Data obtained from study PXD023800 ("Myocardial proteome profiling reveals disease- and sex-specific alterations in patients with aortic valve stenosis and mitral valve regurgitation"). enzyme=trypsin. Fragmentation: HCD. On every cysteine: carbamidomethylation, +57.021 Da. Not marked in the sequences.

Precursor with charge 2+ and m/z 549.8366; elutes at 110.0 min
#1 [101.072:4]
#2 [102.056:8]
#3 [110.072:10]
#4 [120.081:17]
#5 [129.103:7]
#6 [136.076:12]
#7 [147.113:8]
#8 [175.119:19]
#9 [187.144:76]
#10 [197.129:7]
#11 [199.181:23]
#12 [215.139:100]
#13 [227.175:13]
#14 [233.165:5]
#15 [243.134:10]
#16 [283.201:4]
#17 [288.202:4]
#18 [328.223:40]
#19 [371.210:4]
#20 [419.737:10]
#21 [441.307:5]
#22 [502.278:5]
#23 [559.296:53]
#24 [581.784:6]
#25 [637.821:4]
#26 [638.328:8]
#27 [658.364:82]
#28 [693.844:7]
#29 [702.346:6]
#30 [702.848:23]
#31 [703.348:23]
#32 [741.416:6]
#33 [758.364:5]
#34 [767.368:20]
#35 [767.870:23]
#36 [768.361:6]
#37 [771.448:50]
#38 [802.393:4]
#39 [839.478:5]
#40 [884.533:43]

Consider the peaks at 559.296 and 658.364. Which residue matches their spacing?
Observed 99.068, residue mass 99.068, matched to valine (V).

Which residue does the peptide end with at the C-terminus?
Arginine (R).

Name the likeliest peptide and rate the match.
1. TLLIVGNVNR (99%)

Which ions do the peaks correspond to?
b2 (215.139), y6 (658.364), a2 (187.144), y5 (559.296), y7 (771.448), y8 (884.533), b3 (328.223), internal LL-CO (199.181), y1 (175.119), internal LL (227.175), b2-H2O (197.129), y4 (502.278), b4 (441.307)

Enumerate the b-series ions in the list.
b2, b3 and b4.